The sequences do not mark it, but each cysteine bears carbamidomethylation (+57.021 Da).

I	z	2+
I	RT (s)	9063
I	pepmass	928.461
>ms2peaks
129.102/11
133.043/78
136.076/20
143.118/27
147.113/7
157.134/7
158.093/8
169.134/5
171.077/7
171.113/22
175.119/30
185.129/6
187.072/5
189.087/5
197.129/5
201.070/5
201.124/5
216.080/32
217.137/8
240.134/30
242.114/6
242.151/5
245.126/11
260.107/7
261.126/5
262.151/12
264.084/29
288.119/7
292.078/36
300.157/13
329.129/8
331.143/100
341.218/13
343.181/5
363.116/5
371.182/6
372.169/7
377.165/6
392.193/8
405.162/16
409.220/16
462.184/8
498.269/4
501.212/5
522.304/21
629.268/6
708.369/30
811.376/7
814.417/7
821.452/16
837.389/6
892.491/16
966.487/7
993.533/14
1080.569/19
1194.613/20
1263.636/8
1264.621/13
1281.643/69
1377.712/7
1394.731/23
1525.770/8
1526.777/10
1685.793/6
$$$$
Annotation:
133.043	immonium C(cam)
143.118	a2
157.134	internal AI-CO
158.093	y1-NH3
171.077	internal ST-H2O
171.113	b2
175.119	y1
185.129	internal AI
187.072	internal GE
189.087	internal ST
201.124	internal IS
242.151	internal AIG
245.126	y2-NH3
260.107	internal VC
262.151	y2
264.084	internal CM-CO
292.078	internal CM
300.157	internal IGE
331.143	b3
392.193	y3-NH3
405.162	internal CMI
409.220	y3
462.184	b4
522.304	y4
708.369	y6
821.452	y7
892.491	y8
993.533	y9
1080.569	y10
1194.613	y11
1263.636	y12-H2O
1264.621	y12-NH3
1281.643	y12
1377.712	y13-NH3
1394.731	y13
1525.770	y14
1526.777	y14 iso1
1685.793	y15
Best match: AVCMISNSTAIGEIFSR (prob. 0.99)
Modifications: only the fixed ones | Elemental formula: C78H130N22O26S2 | Explained intensity: 76% | Bond coverage: 14 of 16 | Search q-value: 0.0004 | Precursor neutral mass: 1854.907 Da | Residues the ladder does not order: A1-V2, G12-E13

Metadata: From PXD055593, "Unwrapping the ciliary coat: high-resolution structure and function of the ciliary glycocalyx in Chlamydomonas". The sample derives from Chlamydomonas reinhardtii. Experimental condition: strain: M32; genotype: wild type; material: isolated cilia. Peptides were generated by digestion with trypsin. The fragmentation method was HCD, and the measurements were made on Q Exactive HF.